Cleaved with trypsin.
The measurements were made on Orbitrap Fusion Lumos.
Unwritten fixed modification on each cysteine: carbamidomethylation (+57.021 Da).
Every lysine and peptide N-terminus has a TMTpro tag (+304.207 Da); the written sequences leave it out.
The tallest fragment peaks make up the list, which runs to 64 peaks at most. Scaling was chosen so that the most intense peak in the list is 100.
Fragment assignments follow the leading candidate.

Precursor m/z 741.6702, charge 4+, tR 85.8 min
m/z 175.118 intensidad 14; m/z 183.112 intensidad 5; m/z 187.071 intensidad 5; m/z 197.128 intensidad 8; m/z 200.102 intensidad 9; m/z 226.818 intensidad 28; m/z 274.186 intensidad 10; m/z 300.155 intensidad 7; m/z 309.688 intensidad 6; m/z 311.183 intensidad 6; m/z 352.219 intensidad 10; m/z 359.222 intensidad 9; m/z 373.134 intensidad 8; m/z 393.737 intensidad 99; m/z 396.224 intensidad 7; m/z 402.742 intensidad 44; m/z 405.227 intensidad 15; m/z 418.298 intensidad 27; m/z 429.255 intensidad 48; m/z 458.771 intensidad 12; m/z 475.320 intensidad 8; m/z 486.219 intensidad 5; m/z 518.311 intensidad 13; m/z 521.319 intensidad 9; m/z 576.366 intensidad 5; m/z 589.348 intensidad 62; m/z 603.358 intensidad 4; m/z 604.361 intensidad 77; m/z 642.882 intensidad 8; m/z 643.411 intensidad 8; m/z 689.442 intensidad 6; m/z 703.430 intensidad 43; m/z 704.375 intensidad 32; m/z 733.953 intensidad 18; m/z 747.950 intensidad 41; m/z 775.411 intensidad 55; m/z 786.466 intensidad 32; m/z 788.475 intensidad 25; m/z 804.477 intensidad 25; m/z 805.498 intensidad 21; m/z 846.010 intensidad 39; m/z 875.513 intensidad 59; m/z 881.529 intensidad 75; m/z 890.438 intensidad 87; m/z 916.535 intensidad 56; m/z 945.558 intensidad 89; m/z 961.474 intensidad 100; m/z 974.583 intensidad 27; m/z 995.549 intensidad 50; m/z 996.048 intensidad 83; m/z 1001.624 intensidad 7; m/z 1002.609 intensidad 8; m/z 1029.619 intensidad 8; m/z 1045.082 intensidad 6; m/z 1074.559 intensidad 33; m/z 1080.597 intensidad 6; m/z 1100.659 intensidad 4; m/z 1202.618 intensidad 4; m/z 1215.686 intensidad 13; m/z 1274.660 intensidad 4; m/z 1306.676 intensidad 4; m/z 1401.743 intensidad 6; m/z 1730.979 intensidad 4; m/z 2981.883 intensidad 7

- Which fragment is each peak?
  175.12  y1+ +R
274.19  y2+ +V
405.23  y3+ +M
518.31  y4+ +L
589.35  y5+ +A
704.38  y6+ +D
775.41  y7+ +A
890.44  y8+ +D
961.47  y9+ +A
1074.56  y10+ +L
1202.62  y11+ +Q
995.55  y19++
1045.08  y20++ +V
1080.60  y21++ +A
418.30  b1+ +L
475.32  b2+ +G
604.36  b3+ +E
703.43  b4+ +V
804.48  b5+ +T
875.51  b6+ +A
974.58  b7+ +V
642.88  b10++ +PGR
747.95  b12++ +PI
846.01  b14++ +PV
881.53  b15++ +A
945.56  b16++ +Q
786.47  b5-H2O+
576.37  a3+
187.07  GE internal
197.13  VP internal
200.10  AQ internal
300.16  LAD internal
311.18  PGR internal
373.13  ADAD internal
396.22  PVAQ internal
521.32  PGRPI internal
996.05  y19++ 13C

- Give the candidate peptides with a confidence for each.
  LGEVTAVPGRPIPVAQLADADALMVR
Assignment confidence: 99%

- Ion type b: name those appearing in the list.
  b1, b2, b3, b4, b5, b6, b7, b10, b12, b14, b15 and b16.

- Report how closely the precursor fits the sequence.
  m/z (calc) = 741.6722; error = -2.7 ppm.

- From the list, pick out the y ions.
  y1, y2, y3, y4, y5, y6, y7, y8, y9, y10, y11, y19, y20 and y21.